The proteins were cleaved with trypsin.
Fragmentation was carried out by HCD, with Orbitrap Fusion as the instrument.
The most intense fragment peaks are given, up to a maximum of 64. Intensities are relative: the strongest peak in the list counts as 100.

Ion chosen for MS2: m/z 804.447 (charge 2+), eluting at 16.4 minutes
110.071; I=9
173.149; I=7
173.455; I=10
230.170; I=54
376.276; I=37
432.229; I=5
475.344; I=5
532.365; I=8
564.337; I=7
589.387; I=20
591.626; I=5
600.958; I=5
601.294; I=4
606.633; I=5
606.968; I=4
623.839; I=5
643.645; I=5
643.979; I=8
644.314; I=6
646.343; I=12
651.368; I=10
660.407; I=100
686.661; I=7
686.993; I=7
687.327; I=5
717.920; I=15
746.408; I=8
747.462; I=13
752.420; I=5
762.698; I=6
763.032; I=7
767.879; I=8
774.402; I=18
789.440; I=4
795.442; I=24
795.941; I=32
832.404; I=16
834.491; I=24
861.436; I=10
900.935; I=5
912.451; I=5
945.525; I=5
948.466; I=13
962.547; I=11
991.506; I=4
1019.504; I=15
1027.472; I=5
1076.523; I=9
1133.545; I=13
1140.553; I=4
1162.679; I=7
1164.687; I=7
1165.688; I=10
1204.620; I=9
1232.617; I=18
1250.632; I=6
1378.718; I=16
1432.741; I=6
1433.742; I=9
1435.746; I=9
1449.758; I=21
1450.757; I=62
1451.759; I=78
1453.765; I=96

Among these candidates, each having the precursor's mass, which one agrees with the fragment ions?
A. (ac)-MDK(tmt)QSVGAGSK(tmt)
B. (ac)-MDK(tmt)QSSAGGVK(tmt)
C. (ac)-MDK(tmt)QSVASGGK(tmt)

(ac)-MDK(tmt)QSSAGGVK(tmt), choice B. Count of matched b and y ions: 10 for A, 17 for B and 10 for C.

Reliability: near certain, 99%
Annotation:
376.276 → y1 +K(tmt)
475.344 → y2 +V
532.365 → y3 +G
589.387 → y4 +G
747.462 → y6 +SA
834.491 → y7 +S
962.547 → y8 +Q
660.407 → y9++ +K(tmt)
717.920 → y10++ +D
646.343 → b3 +(ac)-MDK(tmt)
774.402 → b4 +Q
861.436 → b5 +S
948.466 → b6 +S
1019.504 → b7 +A
1076.523 → b8 +G
1133.545 → b9 +G
1232.617 → b10 +V
945.525 → y8-NH3
746.408 → a4
991.506 → a7
1204.620 → a10
795.442 → precursor-H2O++
230.170 → tag ion
795.941 → precursor-H2O++ isotope